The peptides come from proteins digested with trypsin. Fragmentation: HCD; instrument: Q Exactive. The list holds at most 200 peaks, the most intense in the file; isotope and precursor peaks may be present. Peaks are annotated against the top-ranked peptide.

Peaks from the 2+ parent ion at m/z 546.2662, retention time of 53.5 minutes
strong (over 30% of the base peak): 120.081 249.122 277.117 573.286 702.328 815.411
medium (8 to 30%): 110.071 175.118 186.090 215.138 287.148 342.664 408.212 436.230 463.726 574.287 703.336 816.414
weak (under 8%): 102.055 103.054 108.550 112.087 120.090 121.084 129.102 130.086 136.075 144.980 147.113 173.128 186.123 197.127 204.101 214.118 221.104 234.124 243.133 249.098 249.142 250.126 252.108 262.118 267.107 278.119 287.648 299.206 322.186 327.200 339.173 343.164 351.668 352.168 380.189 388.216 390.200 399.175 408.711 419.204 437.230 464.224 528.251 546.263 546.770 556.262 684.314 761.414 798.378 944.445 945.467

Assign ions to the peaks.
175.118 = y1+ +R, 322.186 = y2+ +F, 436.230 = y3+ +N, 573.286 = y4+ +H, 287.148 = y4++, 702.328 = y5+ +E, 351.668 = y5++, 815.411 = y6+ +I, 408.212 = y6++, 277.117 = b2+ +FE, 390.200 = b3+ +I, 419.204 = y3-NH3+, 556.262 = y4-NH3+, 684.314 = y5-H2O+, 342.664 = y5-H2O++, 798.378 = y6-NH3+, 463.726 = y7-H2O++, 249.122 = a2+, 546.263 = p++, 215.138 = internal EI-CO, 234.124 = internal NF-CO, 243.133 = internal EI, 249.098 = internal EH-H2O, 252.108 = internal HN, 262.118 = internal NF, 267.107 = internal EH, 380.189 = internal IEH, 399.175 = internal HNF, 102.055 = immonium E, 110.071 = immonium H, 112.087 = immonium R-NH3, 120.081 = immonium F, 121.084 = immonium F isotope, 250.126 = a2+ isotope, 278.119 = b2+ isotope, 287.648 = y4++ isotope, 343.164 = y5-H2O++ isotope, 352.168 = y5++ isotope, 408.711 = y6++ isotope, 437.230 = y3+ isotope, 464.224 = y7-H2O++ isotope, 574.287 = y4+ isotope, 703.336 = y5+ isotope, 816.414 = y6+ isotope

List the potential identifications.
FEIEHNFR, 99%

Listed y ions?
y1, y2, y3, y4, y5 and y6.

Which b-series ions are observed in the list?
b2 and b3.

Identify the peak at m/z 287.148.
It is y4++ at m/z 287.148: the last 4 residues (HNFR), charge 2+.